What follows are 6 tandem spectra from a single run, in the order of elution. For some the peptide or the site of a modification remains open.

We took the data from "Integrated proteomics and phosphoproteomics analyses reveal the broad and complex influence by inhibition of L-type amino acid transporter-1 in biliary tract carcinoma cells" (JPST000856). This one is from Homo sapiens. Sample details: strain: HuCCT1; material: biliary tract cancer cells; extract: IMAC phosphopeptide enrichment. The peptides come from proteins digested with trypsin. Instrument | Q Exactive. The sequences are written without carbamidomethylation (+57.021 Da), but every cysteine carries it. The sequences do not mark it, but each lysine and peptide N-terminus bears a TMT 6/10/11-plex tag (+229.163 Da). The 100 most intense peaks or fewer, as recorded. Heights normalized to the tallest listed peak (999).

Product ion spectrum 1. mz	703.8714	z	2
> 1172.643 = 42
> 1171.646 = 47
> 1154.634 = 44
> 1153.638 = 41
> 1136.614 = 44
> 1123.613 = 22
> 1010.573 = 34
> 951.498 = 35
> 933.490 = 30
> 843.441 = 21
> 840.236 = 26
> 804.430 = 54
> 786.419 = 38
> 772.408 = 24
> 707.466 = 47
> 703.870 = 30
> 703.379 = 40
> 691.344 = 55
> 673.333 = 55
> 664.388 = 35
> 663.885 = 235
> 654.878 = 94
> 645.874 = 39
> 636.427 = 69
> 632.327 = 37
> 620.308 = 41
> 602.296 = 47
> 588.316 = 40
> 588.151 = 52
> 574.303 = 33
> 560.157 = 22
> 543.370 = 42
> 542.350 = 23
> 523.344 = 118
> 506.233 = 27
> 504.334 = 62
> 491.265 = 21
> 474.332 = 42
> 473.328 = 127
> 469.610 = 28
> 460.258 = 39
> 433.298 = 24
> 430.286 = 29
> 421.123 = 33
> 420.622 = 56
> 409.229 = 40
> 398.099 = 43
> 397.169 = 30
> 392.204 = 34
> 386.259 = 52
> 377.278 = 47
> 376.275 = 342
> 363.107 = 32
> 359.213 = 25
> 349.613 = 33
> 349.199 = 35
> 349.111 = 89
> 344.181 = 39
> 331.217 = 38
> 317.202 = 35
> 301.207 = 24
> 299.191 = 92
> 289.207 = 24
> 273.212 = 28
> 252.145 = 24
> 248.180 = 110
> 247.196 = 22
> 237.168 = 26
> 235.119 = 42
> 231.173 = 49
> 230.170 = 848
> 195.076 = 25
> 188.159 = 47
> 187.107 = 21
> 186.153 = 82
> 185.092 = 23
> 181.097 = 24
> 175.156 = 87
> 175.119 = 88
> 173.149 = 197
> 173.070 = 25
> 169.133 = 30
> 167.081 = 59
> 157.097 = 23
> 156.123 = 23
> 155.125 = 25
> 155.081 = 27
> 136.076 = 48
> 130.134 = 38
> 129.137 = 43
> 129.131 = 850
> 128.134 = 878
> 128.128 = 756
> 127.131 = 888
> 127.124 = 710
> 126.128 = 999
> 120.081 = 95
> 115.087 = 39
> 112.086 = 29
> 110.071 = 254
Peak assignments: 376.275 (y1), 523.344 (y2), 636.427 (y3), 707.466 (y4), 1010.573 (y7), 397.169 (b1), 602.296 (b4-H3PO4), 673.333 (b5-H3PO4), 786.419 (b6-H3PO4), 933.490 (b7-H3PO4), 654.878 (precursor-H3PO4 2+), 703.870 (precursor 2+), 120.081 (immonium F), 230.170 (intact tag), 126.128 (tag reporter), 127.124 (tag reporter), 127.131 (tag reporter), 128.128 (tag reporter), 128.134 (tag reporter), 129.131 (tag reporter), 129.137 (tag reporter), 130.134 (tag reporter), 231.173 (intact tag iso1), 377.278 (y1 iso1)
Putative peptide: S(ph)SSEALFK
Probability correct: 95%
Taxon: Homo sapiens

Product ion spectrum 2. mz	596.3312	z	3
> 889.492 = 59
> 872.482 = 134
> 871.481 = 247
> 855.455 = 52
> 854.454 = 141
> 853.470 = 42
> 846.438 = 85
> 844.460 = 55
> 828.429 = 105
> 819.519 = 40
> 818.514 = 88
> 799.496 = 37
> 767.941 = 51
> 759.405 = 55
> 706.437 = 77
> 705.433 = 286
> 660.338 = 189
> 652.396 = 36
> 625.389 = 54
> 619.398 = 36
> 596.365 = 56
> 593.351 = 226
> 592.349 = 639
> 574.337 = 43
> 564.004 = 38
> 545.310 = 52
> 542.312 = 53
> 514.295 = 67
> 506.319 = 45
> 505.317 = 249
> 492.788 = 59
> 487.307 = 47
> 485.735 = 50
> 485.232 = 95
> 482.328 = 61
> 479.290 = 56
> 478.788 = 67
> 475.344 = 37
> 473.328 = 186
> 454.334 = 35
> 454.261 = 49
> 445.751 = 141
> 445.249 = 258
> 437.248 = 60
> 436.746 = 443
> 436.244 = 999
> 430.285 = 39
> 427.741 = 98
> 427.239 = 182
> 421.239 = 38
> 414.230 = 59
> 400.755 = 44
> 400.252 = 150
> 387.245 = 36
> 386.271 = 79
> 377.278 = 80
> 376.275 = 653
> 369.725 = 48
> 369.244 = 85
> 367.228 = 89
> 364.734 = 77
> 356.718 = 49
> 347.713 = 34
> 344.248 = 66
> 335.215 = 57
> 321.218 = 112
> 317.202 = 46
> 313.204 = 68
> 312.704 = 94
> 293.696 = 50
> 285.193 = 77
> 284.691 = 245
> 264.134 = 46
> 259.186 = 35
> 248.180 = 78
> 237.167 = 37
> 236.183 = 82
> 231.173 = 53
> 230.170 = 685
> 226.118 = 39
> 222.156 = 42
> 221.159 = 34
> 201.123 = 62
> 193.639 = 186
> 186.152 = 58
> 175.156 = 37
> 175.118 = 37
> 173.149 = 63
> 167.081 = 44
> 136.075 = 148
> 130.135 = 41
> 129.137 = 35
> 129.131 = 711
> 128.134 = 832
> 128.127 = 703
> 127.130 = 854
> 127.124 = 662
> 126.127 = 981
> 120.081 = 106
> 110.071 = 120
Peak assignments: 376.275 (y1), 505.317 (y2), 592.349 (y3), 705.433 (y4), 818.514 (y5), 386.271 (b1), 193.639 (b1 2+), 485.232 (b6 2+), 487.307 (y2-H2O), 574.337 (y3-H2O), 482.328 (b2-NH3), 284.691 (b3-H3PO4 2+), 335.215 (b4-H3PO4 2+), 871.481 (b6-H3PO4), 436.244 (b6-H3PO4 2+), 492.788 (b7-H3PO4 2+), 201.123 (internal LS), 230.170 (intact tag), 126.127 (tag reporter), 127.124 (tag reporter), 127.130 (tag reporter), 128.127 (tag reporter), 128.134 (tag reporter), 129.131 (tag reporter), 129.137 (tag reporter), 130.135 (tag reporter), 231.173 (intact tag iso1), 285.193 (b3-H3PO4 2+ iso1), 377.278 (y1 iso1), 436.746 (b6-H3PO4 2+ iso1), 437.248 (b6-H3PO4 2+ iso2), 485.735 (b6 2+ iso1), 506.319 (y2 iso1), 593.351 (y3 iso1), 706.437 (y4 iso1), 819.519 (y5 iso1), 872.482 (b6-H3PO4 iso1)
Putative peptide: RIS(ph)TSDILSEK
Probability correct: 85%
Lower-ranked matches: RIST(ph)SDILSEK, 15%
Too few site-determining ions to place the modification firmly.
Taxon: Homo sapiens

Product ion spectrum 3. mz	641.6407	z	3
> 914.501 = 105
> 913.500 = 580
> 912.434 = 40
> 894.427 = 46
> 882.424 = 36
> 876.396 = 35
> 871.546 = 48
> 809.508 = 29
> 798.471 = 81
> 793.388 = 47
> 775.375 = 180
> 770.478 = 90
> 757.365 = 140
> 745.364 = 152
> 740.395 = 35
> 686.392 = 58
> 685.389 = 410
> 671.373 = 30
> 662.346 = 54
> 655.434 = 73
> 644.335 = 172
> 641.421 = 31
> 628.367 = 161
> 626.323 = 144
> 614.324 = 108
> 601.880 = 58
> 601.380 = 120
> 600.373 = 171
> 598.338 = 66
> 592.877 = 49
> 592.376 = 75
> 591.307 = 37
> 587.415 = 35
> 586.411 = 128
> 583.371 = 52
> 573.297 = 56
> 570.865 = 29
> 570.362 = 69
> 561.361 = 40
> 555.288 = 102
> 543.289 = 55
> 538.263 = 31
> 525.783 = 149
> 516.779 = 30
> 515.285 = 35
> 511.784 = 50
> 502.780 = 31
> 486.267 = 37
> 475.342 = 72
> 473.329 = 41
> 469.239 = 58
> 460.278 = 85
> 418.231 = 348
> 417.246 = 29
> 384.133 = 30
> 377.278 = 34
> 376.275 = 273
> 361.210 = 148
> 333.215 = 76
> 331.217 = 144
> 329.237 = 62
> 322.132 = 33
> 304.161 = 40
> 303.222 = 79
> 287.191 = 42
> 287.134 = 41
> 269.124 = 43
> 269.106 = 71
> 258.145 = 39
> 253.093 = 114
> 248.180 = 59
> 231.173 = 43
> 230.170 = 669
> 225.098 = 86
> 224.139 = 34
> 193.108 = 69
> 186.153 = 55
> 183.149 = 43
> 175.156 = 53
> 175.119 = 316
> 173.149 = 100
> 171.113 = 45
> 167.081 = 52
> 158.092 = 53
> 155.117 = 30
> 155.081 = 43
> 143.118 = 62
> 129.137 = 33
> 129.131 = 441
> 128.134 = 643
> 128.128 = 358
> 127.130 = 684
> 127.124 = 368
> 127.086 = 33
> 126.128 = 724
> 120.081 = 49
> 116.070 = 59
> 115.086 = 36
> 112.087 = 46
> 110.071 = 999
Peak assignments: 175.119 (y1), 304.161 (y2), 417.246 (y3), 361.210 (b1), 418.231 (b2), 515.285 (b3), 628.367 (b4), 685.389 (b5), 798.471 (b6), 913.500 (b7), 525.783 (b8 2+), 591.307 (b9 2+), 158.092 (y1-NH3), 287.134 (y2-NH3), 486.267 (y4-H3PO4), 573.297 (y5-H3PO4), 644.335 (y6-H3PO4), 775.375 (y7-H3PO4), 912.434 (y8-H3PO4), 516.779 (b8-H2O 2+), 333.215 (a1), 600.373 (a4), 770.478 (a6), 127.086 (internal GP-CO), 143.118 (internal LG-CO), 155.081 (internal GP), 171.113 (internal LG), 225.098 (internal DH-CO), 253.093 (internal DH), 269.106 (internal HM), 384.133 (internal DHM), 110.071 (immonium H), 112.087 (immonium R-NH3), 230.170 (intact tag), 126.128 (tag reporter), 127.124 (tag reporter), 127.130 (tag reporter), 128.128 (tag reporter), 128.134 (tag reporter), 129.131 (tag reporter), 129.137 (tag reporter), 231.173 (intact tag iso1), 601.380 (a4 iso1), 686.392 (b5 iso1), 914.501 (b7 iso1)
Putative peptide: MGPLGLDHMASS(ph)IER
Probability correct: 65%
Lower-ranked matches: MGPLGLDHMAS(ph)SIER, 35%
Too few site-determining ions to place the modification firmly.
Taxon: Homo sapiens

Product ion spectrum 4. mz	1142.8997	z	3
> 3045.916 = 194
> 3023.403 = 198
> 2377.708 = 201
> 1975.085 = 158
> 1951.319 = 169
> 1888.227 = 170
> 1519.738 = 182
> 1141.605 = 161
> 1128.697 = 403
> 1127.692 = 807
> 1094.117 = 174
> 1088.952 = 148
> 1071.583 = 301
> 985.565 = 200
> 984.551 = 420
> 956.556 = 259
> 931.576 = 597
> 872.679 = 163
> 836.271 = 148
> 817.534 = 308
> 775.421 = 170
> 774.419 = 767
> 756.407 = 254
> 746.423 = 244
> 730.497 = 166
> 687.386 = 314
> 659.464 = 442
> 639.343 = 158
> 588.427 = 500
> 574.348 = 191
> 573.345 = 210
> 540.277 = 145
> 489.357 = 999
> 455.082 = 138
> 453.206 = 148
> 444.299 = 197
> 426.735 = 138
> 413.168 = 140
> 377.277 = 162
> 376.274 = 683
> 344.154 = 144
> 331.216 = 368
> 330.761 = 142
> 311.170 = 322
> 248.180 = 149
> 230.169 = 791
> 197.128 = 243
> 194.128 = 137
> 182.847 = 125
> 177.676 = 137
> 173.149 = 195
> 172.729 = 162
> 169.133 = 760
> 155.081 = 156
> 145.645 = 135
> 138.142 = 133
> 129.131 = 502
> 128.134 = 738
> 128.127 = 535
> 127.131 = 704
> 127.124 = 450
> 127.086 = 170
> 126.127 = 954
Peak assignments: 376.274 (y1), 489.357 (y2), 588.427 (y3), 659.464 (y4), 730.497 (y5), 817.534 (y6), 931.576 (y7), 1127.692 (y9), 331.216 (b1), 444.299 (b2), 573.345 (b3), 687.386 (b4), 774.419 (b5), 984.551 (b7), 1071.583 (b8), 756.407 (b5-H2O), 746.423 (a5), 956.556 (a7), 127.086 (internal GP-CO), 155.081 (internal GP), 169.133 (internal PV-CO), 197.128 (internal PV), 311.170 (internal PVN), 344.154 (internal NSAA), 540.277 (internal PVNSAA), 230.169 (intact tag), 126.127 (tag reporter), 127.124 (tag reporter), 127.131 (tag reporter), 128.127 (tag reporter), 128.134 (tag reporter), 129.131 (tag reporter), 377.277 (y1 iso1), 775.421 (b5 iso1), 1128.697 (y9 iso1)
Putative peptide: TLENSPISS(ph)CDTSDTEGPVPVNSAAVLK
Probability correct: 45%
Lower-ranked matches: TLENSPISSCDTS(ph)DTEGPVPVNSAAVLK, 20%; TLENSPISSCDT(ph)SDTEGPVPVNSAAVLK, 15%; TLENSPISSCDTSDT(ph)EGPVPVNSAAVLK, 15%
Too few site-determining ions to place the modification firmly.
Taxon: Homo sapiens

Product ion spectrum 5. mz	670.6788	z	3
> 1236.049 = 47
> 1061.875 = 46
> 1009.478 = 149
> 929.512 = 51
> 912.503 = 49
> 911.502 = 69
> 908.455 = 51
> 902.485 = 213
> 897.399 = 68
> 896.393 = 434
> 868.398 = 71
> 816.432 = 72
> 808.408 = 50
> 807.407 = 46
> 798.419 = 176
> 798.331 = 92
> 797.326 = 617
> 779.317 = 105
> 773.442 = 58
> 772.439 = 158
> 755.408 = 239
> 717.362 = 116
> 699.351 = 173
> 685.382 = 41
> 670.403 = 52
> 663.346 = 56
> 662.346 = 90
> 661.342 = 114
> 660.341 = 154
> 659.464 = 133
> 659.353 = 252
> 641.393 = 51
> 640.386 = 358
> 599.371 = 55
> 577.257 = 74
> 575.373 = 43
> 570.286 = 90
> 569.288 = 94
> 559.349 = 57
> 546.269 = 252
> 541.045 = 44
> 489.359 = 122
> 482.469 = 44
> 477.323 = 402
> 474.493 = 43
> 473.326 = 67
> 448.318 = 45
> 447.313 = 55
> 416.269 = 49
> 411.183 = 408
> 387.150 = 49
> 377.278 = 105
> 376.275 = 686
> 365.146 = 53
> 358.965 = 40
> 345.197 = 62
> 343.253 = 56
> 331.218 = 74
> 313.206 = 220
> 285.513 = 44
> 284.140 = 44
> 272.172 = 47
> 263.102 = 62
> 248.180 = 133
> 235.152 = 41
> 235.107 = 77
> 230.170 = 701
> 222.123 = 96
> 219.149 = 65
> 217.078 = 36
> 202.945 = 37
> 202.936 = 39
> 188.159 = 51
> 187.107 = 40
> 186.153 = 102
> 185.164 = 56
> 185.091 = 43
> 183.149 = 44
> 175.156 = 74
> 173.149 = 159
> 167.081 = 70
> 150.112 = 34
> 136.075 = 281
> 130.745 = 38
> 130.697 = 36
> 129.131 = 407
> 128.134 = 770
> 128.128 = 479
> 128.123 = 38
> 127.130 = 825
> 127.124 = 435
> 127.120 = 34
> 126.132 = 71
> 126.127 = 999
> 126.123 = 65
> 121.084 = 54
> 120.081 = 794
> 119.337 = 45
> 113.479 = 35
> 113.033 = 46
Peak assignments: 376.275 (y1), 477.323 (y2), 640.386 (y3), 755.408 (y4), 902.485 (y5), 411.183 (b1), 797.326 (b5), 896.393 (b6), 1009.478 (b7), 577.257 (b3-H2O), 699.351 (b5-H3PO4), 779.317 (b5-H2O), 798.419 (b6-H3PO4), 911.502 (b7-H3PO4), 868.398 (a6), 167.081 (internal PS-H2O), 185.091 (internal PS), 235.107 (internal FD-CO), 263.102 (internal FD), 387.150 (internal PSSD), 120.081 (immonium F), 136.075 (immonium Y), 230.170 (intact tag), 126.123 (tag reporter), 126.127 (tag reporter), 126.132 (tag reporter), 127.120 (tag reporter), 127.124 (tag reporter), 127.130 (tag reporter), 128.123 (tag reporter), 128.128 (tag reporter), 128.134 (tag reporter), 129.131 (tag reporter), 121.084 (immonium F iso1), 377.278 (y1 iso1), 641.393 (y3 iso1), 798.331 (b5 iso1), 897.399 (b6 iso1), 912.503 (b7-H3PO4 iso1)
Putative peptide: T(ph)PSSDVLVFDYTK
Probability correct: 85%
Lower-ranked matches: TPS(ph)SDVLVFDYTK, 10%
Too few site-determining ions to place the modification firmly.

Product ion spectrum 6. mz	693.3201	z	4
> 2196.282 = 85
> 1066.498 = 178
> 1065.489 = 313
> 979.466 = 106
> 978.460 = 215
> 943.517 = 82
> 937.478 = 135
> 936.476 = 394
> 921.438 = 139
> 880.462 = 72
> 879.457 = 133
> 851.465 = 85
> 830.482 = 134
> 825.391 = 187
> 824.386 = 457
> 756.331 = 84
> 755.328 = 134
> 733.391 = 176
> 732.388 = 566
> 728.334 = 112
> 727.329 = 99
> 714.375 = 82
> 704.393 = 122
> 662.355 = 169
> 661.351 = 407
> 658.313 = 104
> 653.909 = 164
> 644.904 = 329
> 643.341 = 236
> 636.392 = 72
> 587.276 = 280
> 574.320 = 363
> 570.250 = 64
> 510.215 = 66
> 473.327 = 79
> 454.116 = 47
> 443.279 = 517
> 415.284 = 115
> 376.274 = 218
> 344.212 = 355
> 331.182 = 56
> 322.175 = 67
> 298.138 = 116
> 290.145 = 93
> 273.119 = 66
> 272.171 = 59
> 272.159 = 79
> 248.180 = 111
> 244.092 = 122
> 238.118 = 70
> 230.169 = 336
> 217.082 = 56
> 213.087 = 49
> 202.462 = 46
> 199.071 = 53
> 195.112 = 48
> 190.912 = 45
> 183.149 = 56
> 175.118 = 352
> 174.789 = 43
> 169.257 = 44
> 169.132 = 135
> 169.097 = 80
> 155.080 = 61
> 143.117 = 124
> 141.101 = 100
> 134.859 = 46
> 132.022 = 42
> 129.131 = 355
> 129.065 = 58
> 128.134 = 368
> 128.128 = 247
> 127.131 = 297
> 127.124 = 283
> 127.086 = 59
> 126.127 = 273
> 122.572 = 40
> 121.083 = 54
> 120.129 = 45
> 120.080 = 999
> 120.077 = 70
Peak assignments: 175.118 (y1), 290.145 (y2), 587.276 (y5), 658.313 (y6), 510.215 (y9 2+), 344.212 (b1), 443.279 (b2), 574.320 (b3), 661.351 (b4), 732.388 (b5), 879.457 (b6), 936.476 (b7), 273.119 (y2-NH3), 570.250 (y5-NH3), 727.329 (y7-H3PO4), 824.386 (y8-H3PO4), 921.438 (y9-H3PO4), 978.460 (y10-H3PO4), 1065.489 (y11-H3PO4), 643.341 (b4-H2O), 714.375 (b5-H2O), 415.284 (a2), 704.393 (a5), 851.465 (a6), 127.086 (internal GP-CO), 141.101 (internal AP-CO), 155.080 (internal GP), 169.097 (internal AP), 195.112 (internal PP), 199.071 (internal TD-H2O), 217.082 (internal TD), 244.092 (internal DQ), 272.159 (internal GLT), 298.138 (internal PAE), 120.080 (immonium F), 230.169 (intact tag), 126.127 (tag reporter), 127.124 (tag reporter), 127.131 (tag reporter), 128.128 (tag reporter), 128.134 (tag reporter), 129.131 (tag reporter), 121.083 (immonium F iso1), 662.355 (b4 iso1), 733.391 (b5 iso1), 825.391 (y8-H3PO4 iso1), 880.462 (b6 iso1), 937.478 (b7 iso1), 979.466 (y10-H3PO4 iso1), 1066.498 (y11-H3PO4 iso1)
Putative peptide: NVMSAFGLTDDQVSGPPS(ph)APAEDR
Probability correct: 99%
Taxon: Homo sapiens